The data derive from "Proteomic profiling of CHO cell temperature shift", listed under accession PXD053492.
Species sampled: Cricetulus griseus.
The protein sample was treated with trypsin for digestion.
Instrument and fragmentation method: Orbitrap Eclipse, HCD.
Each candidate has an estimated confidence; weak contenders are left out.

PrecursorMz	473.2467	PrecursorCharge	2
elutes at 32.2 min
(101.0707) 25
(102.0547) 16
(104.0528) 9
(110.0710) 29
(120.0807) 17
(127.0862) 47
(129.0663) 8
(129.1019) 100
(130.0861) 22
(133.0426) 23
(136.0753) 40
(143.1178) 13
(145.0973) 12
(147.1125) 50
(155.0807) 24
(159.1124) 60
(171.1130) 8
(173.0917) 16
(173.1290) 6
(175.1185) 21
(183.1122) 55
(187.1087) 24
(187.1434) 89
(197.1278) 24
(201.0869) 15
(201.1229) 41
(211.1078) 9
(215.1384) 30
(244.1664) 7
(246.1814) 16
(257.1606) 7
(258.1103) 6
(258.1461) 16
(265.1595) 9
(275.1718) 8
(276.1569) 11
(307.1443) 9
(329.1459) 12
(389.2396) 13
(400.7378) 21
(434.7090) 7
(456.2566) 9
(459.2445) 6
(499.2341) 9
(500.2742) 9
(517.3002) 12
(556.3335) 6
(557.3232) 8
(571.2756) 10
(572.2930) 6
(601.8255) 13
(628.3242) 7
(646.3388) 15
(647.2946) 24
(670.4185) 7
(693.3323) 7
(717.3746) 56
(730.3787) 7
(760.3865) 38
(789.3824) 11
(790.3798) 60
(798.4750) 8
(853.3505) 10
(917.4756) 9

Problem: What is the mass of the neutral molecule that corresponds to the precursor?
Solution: First m/z − 1.00728, then × 2: 944.479 Da.

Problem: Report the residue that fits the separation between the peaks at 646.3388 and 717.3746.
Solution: The spacing comes out at 71.0358. That corresponds to alanine (A), residue mass 71.0371.

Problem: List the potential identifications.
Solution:
1) EVAEQLEK [very high, 99%]

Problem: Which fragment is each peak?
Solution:
ion	m/z
imm. Q	101.0707
a1	102.0547
y1-H2O	129.1019
y1-NH3	130.0861
y1	147.1125
a2	201.1229
b2-H2O	211.1078
y2-H2O	258.1461
y2	276.1569
internal AEQ	329.1459
y3	389.2396
y4-NH3	500.2742
y4	517.3002
y5-H2O	628.3242
y5	646.3388
y6	717.3746

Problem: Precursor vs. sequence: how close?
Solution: m/z calculated: 473.2480. Resulting error: -2.8 ppm.